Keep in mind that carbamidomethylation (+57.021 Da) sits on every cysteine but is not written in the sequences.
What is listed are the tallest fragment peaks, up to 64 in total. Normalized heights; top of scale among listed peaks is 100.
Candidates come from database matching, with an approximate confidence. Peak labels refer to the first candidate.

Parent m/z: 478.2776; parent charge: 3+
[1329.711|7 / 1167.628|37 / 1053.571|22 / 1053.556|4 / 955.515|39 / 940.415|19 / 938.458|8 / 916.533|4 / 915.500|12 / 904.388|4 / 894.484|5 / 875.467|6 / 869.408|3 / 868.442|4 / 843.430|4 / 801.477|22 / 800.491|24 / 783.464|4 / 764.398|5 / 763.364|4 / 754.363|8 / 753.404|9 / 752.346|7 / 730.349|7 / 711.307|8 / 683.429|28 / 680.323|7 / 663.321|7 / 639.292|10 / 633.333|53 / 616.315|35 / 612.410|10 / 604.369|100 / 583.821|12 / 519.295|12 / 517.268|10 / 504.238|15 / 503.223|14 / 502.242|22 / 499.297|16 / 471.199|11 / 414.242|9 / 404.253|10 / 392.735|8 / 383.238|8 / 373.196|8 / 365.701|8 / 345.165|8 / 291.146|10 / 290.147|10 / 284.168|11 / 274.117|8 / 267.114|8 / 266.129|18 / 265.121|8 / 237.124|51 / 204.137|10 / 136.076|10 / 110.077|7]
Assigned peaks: {"y6": 604.369, "b5": 633.333, "b5-NH3": 616.315, "y8": 800.491, "b4": 519.295, "imm Y": 136.076, "y2": 204.137, "y4": 404.253, "b6 2+": 365.701, "y8-NH3": 783.464}
Best candidate: KYNINPVSLTVGK (prob. 99%)
PTMs: none
Chemical formula: C65H109N17O19
Precursor mass error: +1.7 ppm
Bonds covered: 6 of 12
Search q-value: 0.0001
Protein's organism: Mus musculus

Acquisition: In terms of species, the sample is from Mus musculus. The peptides result from digestion with trypsin. The spectra were recorded on TripleTOF 5600.